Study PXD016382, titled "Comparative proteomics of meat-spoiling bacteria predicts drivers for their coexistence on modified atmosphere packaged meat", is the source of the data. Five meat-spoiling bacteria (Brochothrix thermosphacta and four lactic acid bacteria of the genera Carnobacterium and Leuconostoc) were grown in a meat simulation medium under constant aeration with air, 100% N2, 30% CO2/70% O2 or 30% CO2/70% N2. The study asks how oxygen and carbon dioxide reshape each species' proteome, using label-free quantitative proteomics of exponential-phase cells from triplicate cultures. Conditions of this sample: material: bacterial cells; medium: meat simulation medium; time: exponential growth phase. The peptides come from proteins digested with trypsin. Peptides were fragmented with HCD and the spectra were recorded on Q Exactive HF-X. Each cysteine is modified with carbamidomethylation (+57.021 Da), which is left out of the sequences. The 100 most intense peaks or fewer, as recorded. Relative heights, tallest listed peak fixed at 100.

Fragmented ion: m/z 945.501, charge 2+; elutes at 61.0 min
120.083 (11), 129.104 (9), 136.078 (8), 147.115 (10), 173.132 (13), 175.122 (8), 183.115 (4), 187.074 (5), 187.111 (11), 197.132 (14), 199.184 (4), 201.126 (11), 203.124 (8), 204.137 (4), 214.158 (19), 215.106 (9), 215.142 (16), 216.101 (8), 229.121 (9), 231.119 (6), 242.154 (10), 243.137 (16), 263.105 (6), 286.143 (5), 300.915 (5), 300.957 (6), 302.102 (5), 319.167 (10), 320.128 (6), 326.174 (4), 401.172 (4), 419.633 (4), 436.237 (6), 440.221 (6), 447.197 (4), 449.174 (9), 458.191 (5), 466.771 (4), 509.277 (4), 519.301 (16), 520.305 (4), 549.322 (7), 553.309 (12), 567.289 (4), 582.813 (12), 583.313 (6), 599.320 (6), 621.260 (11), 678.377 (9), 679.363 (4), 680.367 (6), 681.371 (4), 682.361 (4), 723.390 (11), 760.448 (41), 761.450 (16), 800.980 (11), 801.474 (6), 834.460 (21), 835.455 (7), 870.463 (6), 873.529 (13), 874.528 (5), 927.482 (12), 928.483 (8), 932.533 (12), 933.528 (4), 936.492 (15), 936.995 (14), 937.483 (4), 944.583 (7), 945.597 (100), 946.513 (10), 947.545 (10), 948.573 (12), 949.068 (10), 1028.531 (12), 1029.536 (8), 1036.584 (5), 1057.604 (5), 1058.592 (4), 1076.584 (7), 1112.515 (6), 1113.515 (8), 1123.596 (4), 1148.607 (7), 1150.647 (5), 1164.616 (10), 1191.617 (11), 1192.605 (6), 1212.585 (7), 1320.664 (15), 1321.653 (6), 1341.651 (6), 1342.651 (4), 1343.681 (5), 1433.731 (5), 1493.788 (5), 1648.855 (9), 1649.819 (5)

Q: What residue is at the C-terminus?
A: Residue: arginine (R).

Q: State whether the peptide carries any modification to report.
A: Modifications to report: none.

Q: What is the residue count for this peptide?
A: 16 residues long.

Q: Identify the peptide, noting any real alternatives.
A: {"QITNLEDELGVELFNR": "confident, 99%"}

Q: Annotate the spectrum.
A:
ion	m/z
imm. F	120.083
y1	175.122
a2	214.158
b2	242.154
int(GVE)	286.143
b3-NH3	326.174
y3	436.237
b4-NH3	440.221
y4	549.322
b5-NH3	553.309
y7	834.460
p-H2O++	936.492
p-H2O++ M+1	936.995
y8	947.545
y9	1076.584
y10	1191.617
y11	1320.664
y14	1648.855

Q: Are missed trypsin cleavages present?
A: Count: 0.

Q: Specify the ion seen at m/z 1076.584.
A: m/z 1076.584 is due to y9, that is, the last 9 residues (ELGVELFNR), charge 1+.

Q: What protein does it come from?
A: LysR family transcriptional regulator (gltC, A0A1D2KXY6, Brochothrix thermosphacta), residues 35 to 50.

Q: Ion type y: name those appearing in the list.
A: y1, y3, y4, y7, y8, y9, y10, y11 and y14.